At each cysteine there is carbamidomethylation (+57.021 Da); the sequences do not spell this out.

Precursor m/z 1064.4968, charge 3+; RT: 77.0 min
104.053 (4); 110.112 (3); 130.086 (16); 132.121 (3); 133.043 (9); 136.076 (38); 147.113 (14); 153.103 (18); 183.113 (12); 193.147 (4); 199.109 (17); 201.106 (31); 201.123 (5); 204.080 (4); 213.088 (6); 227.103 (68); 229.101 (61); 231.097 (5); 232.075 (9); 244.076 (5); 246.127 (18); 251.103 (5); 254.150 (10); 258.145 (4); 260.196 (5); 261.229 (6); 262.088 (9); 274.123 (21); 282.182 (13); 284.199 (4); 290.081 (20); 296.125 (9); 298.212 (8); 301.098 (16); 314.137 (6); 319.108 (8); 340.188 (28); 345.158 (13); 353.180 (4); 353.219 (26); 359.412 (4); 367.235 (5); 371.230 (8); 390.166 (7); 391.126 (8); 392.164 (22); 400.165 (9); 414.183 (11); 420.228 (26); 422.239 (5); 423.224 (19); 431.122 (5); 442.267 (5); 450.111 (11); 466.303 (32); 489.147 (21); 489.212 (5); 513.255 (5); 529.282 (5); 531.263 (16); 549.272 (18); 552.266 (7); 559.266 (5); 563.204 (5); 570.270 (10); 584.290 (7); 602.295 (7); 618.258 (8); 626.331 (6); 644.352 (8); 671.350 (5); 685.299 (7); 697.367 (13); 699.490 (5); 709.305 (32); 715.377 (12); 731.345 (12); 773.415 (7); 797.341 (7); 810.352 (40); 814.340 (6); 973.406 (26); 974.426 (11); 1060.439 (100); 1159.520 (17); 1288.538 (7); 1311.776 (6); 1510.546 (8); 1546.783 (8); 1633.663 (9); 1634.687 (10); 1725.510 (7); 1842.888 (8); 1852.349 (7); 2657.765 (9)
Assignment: LCASVLALPMYPELTEDEVSYTCECIK (0.99)
Chemical formula: C138H219N31O47S4
Share of listed intensity explained: 51%
Backbone bonds with an ion: 16 of 26
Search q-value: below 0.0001
Precursor neutral mass: 3190.469 Da
Residues whose order the peaks leave open: L1-C2, S4-V5, L8-L14, T15-D17
Labelled peaks: {"Imm-M": 104.053, "y(1)-17": 130.086, "Imm-C(cam)": 133.043, "Imm-Y": 136.076, "y(1)": 147.113, "a(2)": 246.127, "int. ASV": 258.145, "y(2)": 260.196, "b(2)": 274.123, "int. ALP": 282.182, "int. VLA": 284.199, "int. LAL": 298.212, "int. CAS-18": 301.098, "int. CAS": 319.108, "int. PEL": 340.188, "b(3)": 345.158, "int. ASVL": 371.230, "int. YPE": 390.166, "int. TCE": 391.126, "int. PMY": 392.164, "b(4)-18": 414.183, "y(3)": 420.228, "int. CEC": 450.111, "b(5)-18": 513.255, "b(5)": 531.263, "y(4)": 549.272, "int. PMYPE": 618.258, "b(6)-18": 626.331, "b(6)": 644.352, "b(7)-18": 697.367, "y(5)": 709.305, "b(7)": 715.377, "int. PMYPEL": 731.345, "y(6)": 810.352, "y(7)": 973.406, "y(8)": 1060.439, "y(9)": 1159.520, "y(10)": 1288.538, "y(13)": 1633.663}

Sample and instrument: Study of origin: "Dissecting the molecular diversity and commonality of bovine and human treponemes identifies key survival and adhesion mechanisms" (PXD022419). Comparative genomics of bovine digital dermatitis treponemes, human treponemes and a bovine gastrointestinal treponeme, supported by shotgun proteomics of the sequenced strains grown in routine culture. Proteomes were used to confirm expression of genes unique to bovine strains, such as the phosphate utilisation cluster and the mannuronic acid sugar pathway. Sample conditions: material: cell pellet. The digestion used trypsin. Note that the instrument was Q Exactive.